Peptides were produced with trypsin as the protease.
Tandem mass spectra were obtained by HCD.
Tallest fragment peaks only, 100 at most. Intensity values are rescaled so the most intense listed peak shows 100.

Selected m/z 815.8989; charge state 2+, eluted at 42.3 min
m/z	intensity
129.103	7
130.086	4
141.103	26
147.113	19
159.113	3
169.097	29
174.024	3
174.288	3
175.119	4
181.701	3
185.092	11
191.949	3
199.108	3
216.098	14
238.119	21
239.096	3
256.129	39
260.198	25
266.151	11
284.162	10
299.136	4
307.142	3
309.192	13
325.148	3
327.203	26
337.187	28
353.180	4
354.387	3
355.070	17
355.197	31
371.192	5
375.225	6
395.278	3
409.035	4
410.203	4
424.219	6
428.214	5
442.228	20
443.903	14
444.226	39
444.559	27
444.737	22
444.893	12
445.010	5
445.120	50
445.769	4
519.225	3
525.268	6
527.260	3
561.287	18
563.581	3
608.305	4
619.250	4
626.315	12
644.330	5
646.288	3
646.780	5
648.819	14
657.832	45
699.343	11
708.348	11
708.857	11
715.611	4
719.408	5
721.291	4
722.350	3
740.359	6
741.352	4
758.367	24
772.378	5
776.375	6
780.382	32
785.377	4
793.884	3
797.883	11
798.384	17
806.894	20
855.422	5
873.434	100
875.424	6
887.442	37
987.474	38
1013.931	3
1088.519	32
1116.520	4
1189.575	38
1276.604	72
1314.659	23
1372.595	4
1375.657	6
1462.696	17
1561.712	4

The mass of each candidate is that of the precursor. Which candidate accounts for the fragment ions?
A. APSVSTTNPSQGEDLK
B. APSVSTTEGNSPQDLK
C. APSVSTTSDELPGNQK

Option: A; peptide: APSVSTTNPSQGEDLK. The b and y ions that match come to 20 for A, 15 for B and 13 for C.

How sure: 0.99
Fragment assignments: y1 +K = 147.11; y2 +L = 260.20; y3 +D = 375.23; y5 +GE = 561.29; y7 +SQ = 776.38; y8 +P = 873.43; y9 +N = 987.47; y10 +T = 1088.52; y11 +T = 1189.58; y12 +S = 1276.60; y13 +V = 1375.66; y14 +S = 1462.70; y15^2 +P = 780.38; b2 +AP = 169.10; b3 +S = 256.13; b4 +V = 355.20; b5 +S = 442.23; b7 +TT = 644.33; b8 +N = 758.37; b9 +P = 855.42; y1-H2O = 129.10; y1-NH3 = 130.09; y8-H2O^2 = 428.21; b3-H2O = 238.12; b4-H2O = 337.19; b5-H2O = 424.22; b6-H2O = 525.27; b7-H2O = 626.32; b8-H2O = 740.36; b8-NH3 = 741.35; a2 = 141.10; a4 = 327.20; parent-H2O^2 = 806.89; int(PS) = 185.09; int(TN) = 216.10; int(PSV-H2O) = 266.15; int(PSV) = 284.16; int(NPS) = 299.14; int(PSVS) = 371.19